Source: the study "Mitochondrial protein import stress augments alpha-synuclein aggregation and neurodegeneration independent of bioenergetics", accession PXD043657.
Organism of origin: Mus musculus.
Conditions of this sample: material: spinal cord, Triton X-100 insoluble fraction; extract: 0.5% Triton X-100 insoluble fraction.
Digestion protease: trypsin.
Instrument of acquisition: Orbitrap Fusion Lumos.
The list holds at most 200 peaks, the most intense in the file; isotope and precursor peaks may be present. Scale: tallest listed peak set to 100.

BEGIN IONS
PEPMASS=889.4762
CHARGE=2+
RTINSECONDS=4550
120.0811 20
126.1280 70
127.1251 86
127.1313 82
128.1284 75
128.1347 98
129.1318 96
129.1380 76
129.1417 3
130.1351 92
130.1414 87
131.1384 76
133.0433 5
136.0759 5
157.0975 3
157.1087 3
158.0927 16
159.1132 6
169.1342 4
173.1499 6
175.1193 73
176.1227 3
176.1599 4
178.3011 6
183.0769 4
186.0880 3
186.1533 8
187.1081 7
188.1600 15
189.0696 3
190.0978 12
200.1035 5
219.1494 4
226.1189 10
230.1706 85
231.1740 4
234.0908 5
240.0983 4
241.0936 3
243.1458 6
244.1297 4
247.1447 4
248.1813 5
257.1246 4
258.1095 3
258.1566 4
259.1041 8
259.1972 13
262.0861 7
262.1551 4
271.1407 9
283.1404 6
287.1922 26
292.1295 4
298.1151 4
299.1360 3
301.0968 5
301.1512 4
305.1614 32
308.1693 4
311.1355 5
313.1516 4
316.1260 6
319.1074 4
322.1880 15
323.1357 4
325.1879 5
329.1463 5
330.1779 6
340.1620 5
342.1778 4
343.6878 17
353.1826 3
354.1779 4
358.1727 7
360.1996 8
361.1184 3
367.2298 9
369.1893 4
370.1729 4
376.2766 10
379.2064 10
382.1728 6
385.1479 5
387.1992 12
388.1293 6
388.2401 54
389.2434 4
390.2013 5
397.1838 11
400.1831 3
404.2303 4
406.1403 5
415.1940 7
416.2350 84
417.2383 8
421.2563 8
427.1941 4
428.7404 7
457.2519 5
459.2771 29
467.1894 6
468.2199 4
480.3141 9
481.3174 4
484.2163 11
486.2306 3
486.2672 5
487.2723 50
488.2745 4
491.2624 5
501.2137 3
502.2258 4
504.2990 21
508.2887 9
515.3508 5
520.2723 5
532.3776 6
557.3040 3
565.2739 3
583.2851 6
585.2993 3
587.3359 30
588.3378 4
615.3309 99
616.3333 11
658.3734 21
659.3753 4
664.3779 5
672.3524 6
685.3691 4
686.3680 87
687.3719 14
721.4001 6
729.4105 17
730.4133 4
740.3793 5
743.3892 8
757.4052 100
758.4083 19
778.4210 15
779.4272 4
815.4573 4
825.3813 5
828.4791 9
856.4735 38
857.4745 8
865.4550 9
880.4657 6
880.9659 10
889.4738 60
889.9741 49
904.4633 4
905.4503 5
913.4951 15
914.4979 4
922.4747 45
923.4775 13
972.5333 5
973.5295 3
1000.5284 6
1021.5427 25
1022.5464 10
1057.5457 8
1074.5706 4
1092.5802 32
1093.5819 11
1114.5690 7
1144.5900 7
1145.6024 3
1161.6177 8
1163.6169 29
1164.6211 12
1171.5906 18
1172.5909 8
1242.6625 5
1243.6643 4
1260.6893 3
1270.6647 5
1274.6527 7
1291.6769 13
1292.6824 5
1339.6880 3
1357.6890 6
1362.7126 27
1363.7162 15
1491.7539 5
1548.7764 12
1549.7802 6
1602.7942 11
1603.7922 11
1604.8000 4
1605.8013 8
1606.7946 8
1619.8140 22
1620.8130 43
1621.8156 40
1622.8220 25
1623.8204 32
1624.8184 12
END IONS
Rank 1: [+229.1629]-GEAQAAVGSGGGVSVFR
Conf.: almost certain
Modifications: a TMT 6/10/11-plex tag on the N-terminus
Elemental formula: C73[13C]4H125N22[15N]O25
Precursor error: +3.2 ppm
Bond coverage: 16 of 16
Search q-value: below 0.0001
From protein: Kelch repeat and BTB domain-containing protein 11 (Kbtbd11, Q8BNW9)
Labelled peaks:
120.0811,Imm-F
126.1280,reporter
127.1251,reporter
127.1313,reporter
128.1284,reporter
128.1347,reporter
129.1318,reporter
129.1380,reporter
129.1417,reporter
130.1351,reporter
130.1414,reporter
131.1384,reporter
157.0975,internal-VG
157.1087,y1-H2O
158.0927,y1-NH3
159.1132,internal-VS-CO
175.1193,y1
176.1227,y1 13C
187.1081,internal-VS
200.1035,internal-AQ
219.1494,internal-VF-CO
226.1189,internal-VGS-H2O
230.1706,intact tag
231.1740,intact tag 13C
244.1297,internal-VGS
247.1447,internal-VF
259.1041,internal-GSGG
259.1972,a1
271.1407,internal-AQA
287.1922,b1
301.1512,internal-VGSG
305.1614,y2-NH3
311.1355,internal-EAQ-H2O
322.1880,y2
329.1463,internal-EAQ
342.1778,internal-AQAA
388.2401,a2
389.2434,a2 13C
400.1831,internal-EAQA
404.2303,y3-NH3
416.2350,b2
417.2383,b2 13C
421.2563,y3
459.2771,a3
487.2723,b3
488.2745,b3 13C
491.2624,y4-NH3
508.2887,y4
587.3359,a4
588.3378,a4 13C
615.3309,b4
616.3333,b4 13C
658.3734,a5
659.3753,a5 13C
664.3779,y6
686.3680,b5
687.3719,b5 13C
721.4001,y7
729.4105,a6
730.4133,a6 13C
740.3793,b6-NH3
757.4052,b6
758.4083,b6 13C
778.4210,y8
779.4272,y8 13C
828.4791,a7
856.4735,b7
857.4745,b7 13C
865.4550,y9
880.4657,precursor-H2O++
880.9659,precursor-NH3++
889.4738,precursor++
889.9741,precursor++ 13C
904.4633,y10-H2O
905.4503,y10-NH3
913.4951,b8
914.4979,b8 13C
922.4747,y10
923.4775,y10 13C
972.5333,a9
973.5295,a9 13C
1000.5284,b9
1021.5427,y11
1022.5464,y11 13C
1057.5457,b10
1074.5706,y12-H2O
1092.5802,y12
1093.5819,y12 13C
1114.5690,b11
1163.6169,y13
1164.6211,y13 13C
1171.5906,b12
1172.5909,b12 13C
1242.6625,a13
1243.6643,a13 13C
1270.6647,b13
1274.6527,y14-NH3
1291.6769,y14
1292.6824,y14 13C
1339.6880,b14-H2O
1357.6890,b14
1362.7126,y15
1363.7162,y15 13C
1491.7539,y16